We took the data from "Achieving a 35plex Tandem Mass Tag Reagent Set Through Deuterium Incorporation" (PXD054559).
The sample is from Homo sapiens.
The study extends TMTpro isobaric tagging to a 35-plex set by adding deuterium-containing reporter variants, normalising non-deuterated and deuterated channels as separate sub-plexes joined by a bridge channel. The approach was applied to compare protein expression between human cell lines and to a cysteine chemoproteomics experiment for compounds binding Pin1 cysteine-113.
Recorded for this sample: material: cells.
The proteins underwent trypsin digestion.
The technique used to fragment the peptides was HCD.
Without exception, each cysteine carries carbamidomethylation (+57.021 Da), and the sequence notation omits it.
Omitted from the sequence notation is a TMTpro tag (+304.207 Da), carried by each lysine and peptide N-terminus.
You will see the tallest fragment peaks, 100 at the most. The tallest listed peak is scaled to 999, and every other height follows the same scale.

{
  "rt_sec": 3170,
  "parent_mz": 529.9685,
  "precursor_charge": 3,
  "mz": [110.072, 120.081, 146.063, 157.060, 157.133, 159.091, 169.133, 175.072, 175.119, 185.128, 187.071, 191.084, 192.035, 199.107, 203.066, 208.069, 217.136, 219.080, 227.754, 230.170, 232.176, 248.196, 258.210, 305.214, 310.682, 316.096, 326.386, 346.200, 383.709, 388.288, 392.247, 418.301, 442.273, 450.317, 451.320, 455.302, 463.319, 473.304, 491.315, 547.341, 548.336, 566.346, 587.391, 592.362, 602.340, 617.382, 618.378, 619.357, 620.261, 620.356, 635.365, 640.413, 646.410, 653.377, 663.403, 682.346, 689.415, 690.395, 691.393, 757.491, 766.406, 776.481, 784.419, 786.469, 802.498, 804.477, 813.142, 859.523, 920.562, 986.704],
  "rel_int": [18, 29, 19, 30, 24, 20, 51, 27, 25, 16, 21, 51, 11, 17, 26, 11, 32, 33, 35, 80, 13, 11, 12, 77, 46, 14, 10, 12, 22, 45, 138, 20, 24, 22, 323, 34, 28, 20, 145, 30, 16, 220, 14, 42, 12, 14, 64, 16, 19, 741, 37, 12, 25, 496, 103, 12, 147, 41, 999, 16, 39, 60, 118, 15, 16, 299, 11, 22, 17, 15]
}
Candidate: SVEALMSDK (99%)
Mods: only the fixed ones
Molecular formula: C56[13C]14H120N12[15N]4O22S
Precursor error: +0.1 ppm
Share of listed intensity explained: 78%
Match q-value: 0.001
Protein: Homeobox protein MSX-2 (MSX2, P35548)
Residues: 48-56
Measured neutral mass: 1586.884 Da
Specificity: one end was not made by the enzyme
Order taken from the database: none
Peak labels: 691.393: b4+; 620.356: b3+; 653.377: y3+; 451.320: y1+; 804.477: b5+; 566.346: y2+; 491.315: b2+; 392.247: b1+; 784.419: y4+; 663.403: a4+; 305.214: intact tag; 776.481: a5+; 191.084: MS-CO internal; 592.362: a3+; 766.406: y4-H2O+; 635.365: y3-H2O+; 219.080: MS internal; 463.319: a2+; 175.072: SD-CO internal; 203.066: SD internal; 157.133: AL-CO internal; 383.709: y4-H2O++; 473.304: b2-H2O+; 185.128: AL internal; 548.336: y2-H2O+; 786.469: b5-H2O+; 602.340: b3-H2O+